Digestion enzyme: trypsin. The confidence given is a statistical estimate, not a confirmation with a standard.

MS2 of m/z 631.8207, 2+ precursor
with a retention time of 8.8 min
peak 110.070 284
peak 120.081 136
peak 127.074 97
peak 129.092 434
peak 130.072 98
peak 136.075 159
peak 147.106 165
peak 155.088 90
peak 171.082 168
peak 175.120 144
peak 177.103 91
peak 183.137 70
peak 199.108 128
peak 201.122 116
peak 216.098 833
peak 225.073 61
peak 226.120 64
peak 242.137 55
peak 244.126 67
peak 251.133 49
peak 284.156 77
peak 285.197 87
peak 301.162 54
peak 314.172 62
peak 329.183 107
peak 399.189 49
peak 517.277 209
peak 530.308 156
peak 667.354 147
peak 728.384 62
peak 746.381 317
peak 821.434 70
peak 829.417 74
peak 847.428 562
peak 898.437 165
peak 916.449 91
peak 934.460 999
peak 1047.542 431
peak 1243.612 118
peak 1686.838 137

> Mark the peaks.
[(175.12, "y1"), (216.10, "b2"), (329.18, "b3"), (399.19, "b4-NH3"), (530.31, "y5"), (746.38, "y7"), (829.42, "y8-H2O"), (847.43, "y8"), (916.45, "y9-H2O"), (934.46, "y9"), (1047.54, "y10")]

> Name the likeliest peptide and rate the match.
1. TNLSTDTGANLR	near certain

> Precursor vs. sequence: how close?
From the calculated m/z, 631.8204, an error of +0.5 ppm follows.

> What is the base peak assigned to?
The m/z 934.460 peak is y9, meaning the last 9 residues (STDTGANLR), charge 1+.